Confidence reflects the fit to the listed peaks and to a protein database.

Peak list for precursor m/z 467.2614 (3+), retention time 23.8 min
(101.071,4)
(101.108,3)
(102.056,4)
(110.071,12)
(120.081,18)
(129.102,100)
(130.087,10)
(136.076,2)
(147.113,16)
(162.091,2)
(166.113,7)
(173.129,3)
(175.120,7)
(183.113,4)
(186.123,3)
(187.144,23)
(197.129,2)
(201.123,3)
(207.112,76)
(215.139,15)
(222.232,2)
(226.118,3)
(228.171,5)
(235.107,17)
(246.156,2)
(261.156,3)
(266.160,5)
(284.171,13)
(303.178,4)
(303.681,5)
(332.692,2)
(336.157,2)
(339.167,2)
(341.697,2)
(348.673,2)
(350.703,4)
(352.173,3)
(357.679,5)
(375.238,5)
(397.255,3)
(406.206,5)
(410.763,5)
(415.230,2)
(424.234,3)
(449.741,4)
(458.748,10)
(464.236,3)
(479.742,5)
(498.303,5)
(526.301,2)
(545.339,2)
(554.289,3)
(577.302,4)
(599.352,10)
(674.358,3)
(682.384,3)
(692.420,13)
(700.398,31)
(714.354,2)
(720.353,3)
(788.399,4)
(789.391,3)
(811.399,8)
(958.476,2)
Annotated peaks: y1-18 (129.102); imm(F) (120.081); y1 (147.113); imm(H) (110.071); y1-17 (130.087); y8 (811.399); y8^2 (406.206); y9^2 (479.742); b2 (228.171); y7^2 (357.679); y2 (261.156); imm(K) (101.108); y7-18^2 (348.673); y9 (958.476); y7 (714.354)
Best match: VKTIFPHTAGSNK (confidence 0.99)
Molecular formula: C63H102N18O18
Theoretical neutral mass: 1398.7619 Da
Error: +0.3 ppm
Matched intensity: 37%
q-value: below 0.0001
Taxon: Homo sapiens
Order not shown by the fragments: V1-K2, T3-I4, H7-S11

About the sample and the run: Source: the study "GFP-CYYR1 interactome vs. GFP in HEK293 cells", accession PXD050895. Derived from Homo sapiens. The sample: strain: HEK293; material: cell lysate; extract: GFP-Trap affinity pull-down. Proteins were subjected to digestion with trypsin. Spectra from Q Exactive HF-X, fragmentation method HCD.